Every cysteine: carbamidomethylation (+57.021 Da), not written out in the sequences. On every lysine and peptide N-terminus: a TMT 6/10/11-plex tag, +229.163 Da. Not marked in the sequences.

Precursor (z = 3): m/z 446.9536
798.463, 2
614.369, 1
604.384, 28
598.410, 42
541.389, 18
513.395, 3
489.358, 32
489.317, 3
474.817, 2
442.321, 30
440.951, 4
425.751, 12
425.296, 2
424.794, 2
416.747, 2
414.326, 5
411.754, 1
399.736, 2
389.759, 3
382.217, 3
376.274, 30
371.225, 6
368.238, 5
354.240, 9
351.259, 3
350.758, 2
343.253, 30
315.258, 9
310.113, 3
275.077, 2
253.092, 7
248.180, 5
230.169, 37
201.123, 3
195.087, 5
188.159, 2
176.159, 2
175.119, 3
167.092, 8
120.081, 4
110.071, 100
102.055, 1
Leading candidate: LVVGHDLK (prob. 99%)
PTMs: only the fixed ones
Formula: C56[13C]8H109N13[15N]2O15
Mass error: -3.5 ppm
Bond coverage: 7 of 7
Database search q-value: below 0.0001
Protein: Interferon-stimulated gene 20 kDa protein (Isg20, Q9JL16)
Taxon: Mus musculus
Residues the ladder does not order: none
What each peak is:
110.071  H immonium
598.410  b4
230.169  whole tag
489.358  y2
442.321  b2
376.274  y1
343.253  b1
604.384  y3
541.389  b3
425.751  b6^2
315.258  a1
167.092  internal GH-CO
253.092  internal HD
371.225  y4^2
195.087  internal GH
414.326  a2
368.238  b5^2
440.951  precursor-H2O^3
310.113  internal GHD
513.395  a3
798.463  y5
416.747  b6-H2O^2
399.736  y5^2

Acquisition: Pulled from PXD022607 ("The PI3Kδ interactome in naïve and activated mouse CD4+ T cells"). Organism of origin: Mus musculus. The sample: material: CD4+ T cell blasts; extract: streptavidin affinity purification; mixed: p110δ-AviTag vs control pull-down, unstimulated vs TCR-stimulated. The protein sample was treated with trypsin for digestion. Which instrument and fragmentation? Q Exactive Plus and HCD.